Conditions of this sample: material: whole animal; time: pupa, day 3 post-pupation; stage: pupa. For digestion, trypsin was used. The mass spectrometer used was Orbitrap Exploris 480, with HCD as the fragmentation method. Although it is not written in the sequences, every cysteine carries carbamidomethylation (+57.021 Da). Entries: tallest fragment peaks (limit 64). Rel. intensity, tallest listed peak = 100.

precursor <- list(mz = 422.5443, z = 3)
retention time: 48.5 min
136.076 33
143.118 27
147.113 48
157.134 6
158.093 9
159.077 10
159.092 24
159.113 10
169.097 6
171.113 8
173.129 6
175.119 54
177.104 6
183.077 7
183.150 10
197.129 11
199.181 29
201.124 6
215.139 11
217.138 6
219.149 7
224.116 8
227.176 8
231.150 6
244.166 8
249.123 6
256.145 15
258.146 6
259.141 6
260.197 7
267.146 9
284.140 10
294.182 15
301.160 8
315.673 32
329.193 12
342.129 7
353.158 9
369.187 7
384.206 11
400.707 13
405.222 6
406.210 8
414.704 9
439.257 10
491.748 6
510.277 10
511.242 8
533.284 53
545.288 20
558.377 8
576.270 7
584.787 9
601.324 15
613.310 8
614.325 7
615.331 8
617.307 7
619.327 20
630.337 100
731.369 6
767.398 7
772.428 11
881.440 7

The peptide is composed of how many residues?
Its length is 10 residues.

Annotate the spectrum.
y1+ (175.119), y4+ (533.284), y4++ (267.146), y5+ (630.337), y5++ (315.673), y6+ (767.398), y6++ (384.206), y7+ (881.440), y8++ (491.748), y9++ (584.787), b2+ (284.140), y1-NH3+ (158.093), y5-NH3+ (613.310), y9-NH3++ (576.270), a2+ (256.145), int(TNH) (353.158), immonium W (159.092)

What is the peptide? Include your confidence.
{"PWTNHPPNFR": "firm, 99%"}

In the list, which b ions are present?
b2.